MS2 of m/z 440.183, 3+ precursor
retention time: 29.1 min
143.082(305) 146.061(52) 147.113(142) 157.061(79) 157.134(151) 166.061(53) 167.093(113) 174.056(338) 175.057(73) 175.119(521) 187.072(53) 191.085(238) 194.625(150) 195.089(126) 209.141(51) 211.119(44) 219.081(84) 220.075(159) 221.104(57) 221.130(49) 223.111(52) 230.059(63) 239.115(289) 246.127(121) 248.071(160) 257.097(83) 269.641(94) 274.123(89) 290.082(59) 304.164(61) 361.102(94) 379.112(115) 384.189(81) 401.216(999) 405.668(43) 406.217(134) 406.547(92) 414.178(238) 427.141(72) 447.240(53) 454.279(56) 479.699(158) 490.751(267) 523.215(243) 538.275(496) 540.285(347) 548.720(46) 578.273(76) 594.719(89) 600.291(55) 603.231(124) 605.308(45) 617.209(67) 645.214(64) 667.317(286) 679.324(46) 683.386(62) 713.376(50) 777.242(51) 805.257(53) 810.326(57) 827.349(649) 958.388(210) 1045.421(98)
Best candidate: LC(+57.02)SMC(+57.02)EHPER (99%)
Mods: carbamidomethylation on C2 and carbamidomethylation on C5
Chemical formula: C51H83N17O18S3
Calculated mass: 1317.5264 Da
Share of listed intensity explained: 60%
Cleavages seen: 9 of 9
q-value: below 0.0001
Taxon: Bombyx mori
Residues the ladder does not order: none
Assignments:
401.22: y3
827.35: y6
175.12: y1
538.28: y4
667.32: y5
523.22: y8++
191.09: internal SM-CO
414.18: y6++
958.39: y7
248.07: internal C(+57.02)S
220.08: internal C(+57.02)S-CO
479.70: y7++
603.23: y9++
246.13: a2
379.11: internal C(+57.02)SM
1045.42: y8
269.64: y4++
361.10: internal C(+57.02)SM-H2O
274.12: b2
594.72: y9-NH3++
219.08: internal SM
384.19: y3-NH3
427.14: internal C(+57.02)EH
230.06: internal C(+57.02)S-H2O
304.16: y2
290.08: internal C(+57.02)E
810.33: y6-NH3
405.67: y6-NH3++

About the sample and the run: Sample origin: Bombyx mori. Sample conditions: material: whole animal; time: pupa, day 3 post-pupation; stage: pupa. The digest was prepared with trypsin. The spectra come from Orbitrap Exploris 480, and fragmentation was by HCD.